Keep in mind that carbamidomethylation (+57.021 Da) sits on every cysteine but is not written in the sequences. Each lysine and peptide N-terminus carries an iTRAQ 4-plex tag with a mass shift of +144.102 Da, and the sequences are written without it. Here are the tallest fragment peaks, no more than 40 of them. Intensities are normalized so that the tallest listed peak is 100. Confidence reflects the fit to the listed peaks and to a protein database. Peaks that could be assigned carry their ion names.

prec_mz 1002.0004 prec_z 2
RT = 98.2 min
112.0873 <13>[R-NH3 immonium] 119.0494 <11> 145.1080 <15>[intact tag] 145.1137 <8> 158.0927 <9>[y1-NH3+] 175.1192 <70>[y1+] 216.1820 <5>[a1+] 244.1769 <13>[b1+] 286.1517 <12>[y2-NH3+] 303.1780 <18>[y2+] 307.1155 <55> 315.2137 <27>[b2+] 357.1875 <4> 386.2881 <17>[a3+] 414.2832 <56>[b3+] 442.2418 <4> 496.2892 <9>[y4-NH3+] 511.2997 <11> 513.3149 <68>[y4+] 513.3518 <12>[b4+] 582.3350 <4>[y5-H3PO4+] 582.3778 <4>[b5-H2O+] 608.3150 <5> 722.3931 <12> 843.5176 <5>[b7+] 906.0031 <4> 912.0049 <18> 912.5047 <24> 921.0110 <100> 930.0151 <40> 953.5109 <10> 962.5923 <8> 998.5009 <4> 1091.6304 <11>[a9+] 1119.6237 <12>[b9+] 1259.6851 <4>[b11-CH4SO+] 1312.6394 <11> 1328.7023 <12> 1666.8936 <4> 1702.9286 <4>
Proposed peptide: VAVVSSRFEGM(ox)S(ph)PLQR (0.99)
Mods: oxidation on M11 and phosphorylation on S12; Elemental formula: C80[13C]3H140N24[15N]O28PS; Monoisotopic mass: 2001.9829 Da; Precursor mass error: +1.7 ppm; Matched intensity: 52%; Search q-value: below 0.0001; Protein: BolA-like protein 1 (Bola1, Q9D8S9); Location: 70-85; Precursor neutral mass: 2001.986 Da; Stretches of unproven order: S5-R7, F8-E9, G10-S12, P13-L14

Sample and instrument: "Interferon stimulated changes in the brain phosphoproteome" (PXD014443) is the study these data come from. Species sampled: Mus musculus. Sample details: material: primary astrocytes; extract: singly phosphorylated peptides; fraction: 2. Digestion enzyme: trypsin. What were the spectra measured on? Q Exactive.